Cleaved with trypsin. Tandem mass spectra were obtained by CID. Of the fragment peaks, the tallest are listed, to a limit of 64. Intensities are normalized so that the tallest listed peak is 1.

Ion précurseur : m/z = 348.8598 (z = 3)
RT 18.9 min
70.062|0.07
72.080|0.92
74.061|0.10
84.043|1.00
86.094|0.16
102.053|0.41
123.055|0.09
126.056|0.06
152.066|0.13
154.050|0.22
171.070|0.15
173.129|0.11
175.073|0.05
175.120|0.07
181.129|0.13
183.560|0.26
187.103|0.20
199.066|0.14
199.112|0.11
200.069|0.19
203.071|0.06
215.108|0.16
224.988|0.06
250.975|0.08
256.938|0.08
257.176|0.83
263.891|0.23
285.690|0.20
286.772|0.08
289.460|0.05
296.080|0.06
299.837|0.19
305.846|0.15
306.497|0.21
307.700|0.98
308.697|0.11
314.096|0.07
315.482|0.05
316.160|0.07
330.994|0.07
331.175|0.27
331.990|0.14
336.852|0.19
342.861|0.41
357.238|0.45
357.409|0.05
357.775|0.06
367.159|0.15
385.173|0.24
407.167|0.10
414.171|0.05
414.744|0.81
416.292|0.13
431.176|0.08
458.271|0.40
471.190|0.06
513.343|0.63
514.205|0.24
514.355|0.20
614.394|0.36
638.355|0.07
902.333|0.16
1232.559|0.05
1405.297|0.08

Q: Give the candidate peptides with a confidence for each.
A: ESDVTPLKR (99%)

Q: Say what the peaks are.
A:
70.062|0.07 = immonium P
72.080|0.92 = immonium V
74.061|0.10 = immonium T
84.043|1.00 = immonium E-H2O
86.094|0.16 = immonium L/I
102.053|0.41 = a1
123.055|0.09 = unassigned
126.056|0.06 = unassigned
152.066|0.13 = unassigned
154.050|0.22 = unassigned
171.070|0.15 = unassigned
173.129|0.11 = unassigned
175.073|0.05 = unassigned
175.120|0.07 = y1
181.129|0.13 = unassigned
183.560|0.26 = unassigned
187.103|0.20 = unassigned
199.066|0.14 = b2-H2O
199.112|0.11 = unassigned
200.069|0.19 = unassigned
203.071|0.06 = unassigned
215.108|0.16 = unassigned
224.988|0.06 = unassigned
250.975|0.08 = unassigned
256.938|0.08 = unassigned
257.176|0.83 = y4²⁺
263.891|0.23 = unassigned
285.690|0.20 = unassigned
286.772|0.08 = unassigned
289.460|0.05 = unassigned
296.080|0.06 = unassigned
299.837|0.19 = unassigned
305.846|0.15 = y8³⁺
306.497|0.21 = unassigned
307.700|0.98 = y5²⁺
308.697|0.11 = unassigned
314.096|0.07 = b3-H2O
315.482|0.05 = unassigned
316.160|0.07 = unassigned
330.994|0.07 = unassigned
331.175|0.27 = unassigned
331.990|0.14 = unassigned
336.852|0.19 = unassigned
342.861|0.41 = parent-H2O³⁺
357.238|0.45 = y6²⁺
357.409|0.05 = unassigned
357.775|0.06 = unassigned
367.159|0.15 = unassigned
385.173|0.24 = unassigned
407.167|0.10 = unassigned
414.171|0.05 = unassigned
414.744|0.81 = y7²⁺
416.292|0.13 = y3
431.176|0.08 = b4
458.271|0.40 = y8²⁺
471.190|0.06 = unassigned
513.343|0.63 = y4
514.205|0.24 = b5-H2O
514.355|0.20 = unassigned
614.394|0.36 = y5
638.355|0.07 = unassigned
902.333|0.16 = unassigned
1232.559|0.05 = unassigned
1405.297|0.08 = unassigned